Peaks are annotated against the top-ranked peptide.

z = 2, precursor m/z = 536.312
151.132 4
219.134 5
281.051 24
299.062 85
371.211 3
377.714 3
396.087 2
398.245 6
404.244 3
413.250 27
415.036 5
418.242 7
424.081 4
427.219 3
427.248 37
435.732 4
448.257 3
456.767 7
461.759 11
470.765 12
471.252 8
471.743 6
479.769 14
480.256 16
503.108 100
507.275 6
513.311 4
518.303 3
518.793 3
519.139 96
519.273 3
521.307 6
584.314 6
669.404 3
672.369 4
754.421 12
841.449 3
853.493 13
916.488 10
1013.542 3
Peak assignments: 219.13 [y2], 377.71 [b7++], 418.24 [b8-H2O++], 427.25 [b8++], 461.76 [b9-H2O++], 470.77 [b9++], 584.31 [b5], 754.42 [b7], 853.49 [b8]
Call: SPRKDGLVSL
Probability correct: 0.90
Elemental formula: C46H82N14O15
Bond coverage: 4 of 9
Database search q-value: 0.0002
Source protein: Galactokinase (GALK1, P51570)
Location: 66-75
Taxon: Homo sapiens

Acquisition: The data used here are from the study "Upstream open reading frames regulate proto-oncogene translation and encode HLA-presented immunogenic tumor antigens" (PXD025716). Species of origin: Homo sapiens. Recorded for this sample: material: CD34-enriched hematopoietic progenitor cells from mobilized blood; clinical group: benign (no hematological malignancy); extract: HLA class I peptides (W6/32 immunoaffinity); method: nano-LC-MS/MS, Orbitrap Fusion Lumos, CID, positive. The peptides were measured without protease digestion. Fragmentation used: CID.